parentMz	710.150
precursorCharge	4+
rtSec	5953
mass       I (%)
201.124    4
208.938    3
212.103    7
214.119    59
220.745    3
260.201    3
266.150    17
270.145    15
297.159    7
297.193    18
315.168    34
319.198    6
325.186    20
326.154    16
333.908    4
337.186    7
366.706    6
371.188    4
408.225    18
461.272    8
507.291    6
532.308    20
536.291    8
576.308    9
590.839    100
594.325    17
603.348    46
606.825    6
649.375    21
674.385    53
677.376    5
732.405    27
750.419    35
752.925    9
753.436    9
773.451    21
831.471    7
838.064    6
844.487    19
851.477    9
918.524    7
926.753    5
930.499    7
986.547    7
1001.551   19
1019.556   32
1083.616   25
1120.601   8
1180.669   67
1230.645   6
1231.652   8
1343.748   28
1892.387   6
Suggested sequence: (+43.01)-AVTPPMPLLTPATPGGLPPAAAVAAAAATAK (confidence 0.90)
Modified residues: carbamylation on the N-terminus
Molecular formula: C128H213N33O37S
Calculated mass: 2836.5521 Da
From protein: Poly(U)-binding-splicing factor PUF60 (PUF60, Q9UHX1)
Location: 302-332
Organism: Homo sapiens
Observed mass: 2836.571 Da
Order taken from the database: A1-V2, P4-T13, P14-L17, P19-A21, T29-K31
Annotated peaks: 201.124 y2-NH3, 212.103 internal PGG, 214.119 b2, 266.150 internal PPA, 270.145 internal TPA, 297.159 b3-H2O, 315.168 b3, 319.198 y3, 325.186 internal PGGL, 326.154 internal PPM, 337.186 internal PPAA, 408.225 internal PPAAA, 461.272 y5, 507.291 internal PPAAAV, 532.308 y6, 536.291 internal PPMPL, 590.839 y14++, 603.348 y7, 649.375 internal PPMPLL, 674.385 y8, 752.925 y18++, 773.451 y9, 844.487 y10, 1083.616 y13, 1180.669 y14

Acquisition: This sample is of Homo sapiens origin. Sample details: strain: U2OS; treatment: untreated; time: 0 h; extract: His10-SUMO-2 conjugate purification (denaturing). Proteins were subjected to digestion with trypsin. Peptide fragmentation: HCD.